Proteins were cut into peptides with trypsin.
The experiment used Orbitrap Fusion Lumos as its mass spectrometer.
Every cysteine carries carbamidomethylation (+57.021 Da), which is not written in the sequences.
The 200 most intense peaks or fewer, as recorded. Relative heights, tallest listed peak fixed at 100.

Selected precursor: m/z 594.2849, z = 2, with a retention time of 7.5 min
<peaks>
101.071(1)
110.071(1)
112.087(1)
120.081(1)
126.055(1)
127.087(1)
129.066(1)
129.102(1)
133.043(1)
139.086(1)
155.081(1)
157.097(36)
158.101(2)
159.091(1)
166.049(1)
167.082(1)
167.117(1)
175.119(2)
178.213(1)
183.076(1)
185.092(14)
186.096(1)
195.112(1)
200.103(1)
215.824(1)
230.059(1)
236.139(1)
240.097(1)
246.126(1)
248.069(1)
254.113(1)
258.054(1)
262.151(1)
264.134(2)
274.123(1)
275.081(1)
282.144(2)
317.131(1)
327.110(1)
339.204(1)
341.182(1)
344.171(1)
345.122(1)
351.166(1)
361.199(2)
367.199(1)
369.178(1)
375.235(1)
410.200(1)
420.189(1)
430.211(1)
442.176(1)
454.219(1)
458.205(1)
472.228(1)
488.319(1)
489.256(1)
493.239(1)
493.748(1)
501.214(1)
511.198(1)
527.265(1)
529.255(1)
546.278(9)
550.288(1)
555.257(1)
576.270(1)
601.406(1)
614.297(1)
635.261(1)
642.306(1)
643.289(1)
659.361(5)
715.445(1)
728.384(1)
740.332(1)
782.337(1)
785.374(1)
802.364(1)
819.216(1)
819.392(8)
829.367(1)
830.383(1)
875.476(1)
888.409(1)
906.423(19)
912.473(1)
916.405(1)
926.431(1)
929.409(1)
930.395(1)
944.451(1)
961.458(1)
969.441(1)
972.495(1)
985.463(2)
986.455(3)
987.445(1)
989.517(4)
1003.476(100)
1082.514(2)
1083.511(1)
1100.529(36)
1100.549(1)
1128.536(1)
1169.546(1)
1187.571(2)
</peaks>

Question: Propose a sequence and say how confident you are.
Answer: SPPSCIGQWR
Confidence in the match: 99%

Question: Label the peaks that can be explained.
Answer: 101.071 (Q immonium), 112.087 (R-NH3 immonium), 133.043 (C(cam) immonium), 157.097 (a2), 158.101 (a2 isotope), 159.091 (W immonium), 167.082 (b2-H2O), 167.117 (PP-CO internal), 175.119 (y1), 185.092 (b2), 186.096 (b2 isotope), 195.112 (PP internal), 230.059 (SC-H2O internal), 246.126 (CI-CO internal), 248.069 (SC internal), 264.134 (b3-H2O), 274.123 (CI internal), 282.144 (b3), 327.110 (PSC-H2O internal), 341.182 (a4), 344.171 (y2-NH3), 345.122 (PSC internal), 351.166 (b4-H2O), 361.199 (y2), 369.178 (b4), 410.200 (y6 2+), 442.176 (PPSC internal), 458.205 (PSCI internal), 472.228 (y3-NH3), 489.256 (y3), 493.239 (y8-H2O 2+), 511.198 (b5-H2O), 529.255 (y4-NH3), 546.278 (y4), 555.257 (PPSCI internal), 643.289 (PSCIGQ internal), 659.361 (y5), 802.364 (y6-NH3), 819.392 (y6), 888.409 (y7-H2O), 906.423 (y7), 985.463 (y8-H2O), 986.455 (y8-NH3), 1003.476 (y8), 1082.514 (y9-H2O), 1083.511 (y9-H2O isotope), 1100.529 (y9)
Probably mixed in: AQNCNILLSR (2+, m/z 594.81): 200.103 (b2), 262.151 (y2), 375.235 (y3), 488.319 (y4), 601.406 (y5), 715.445 (y6), 875.476 (y7), 989.517 (y8)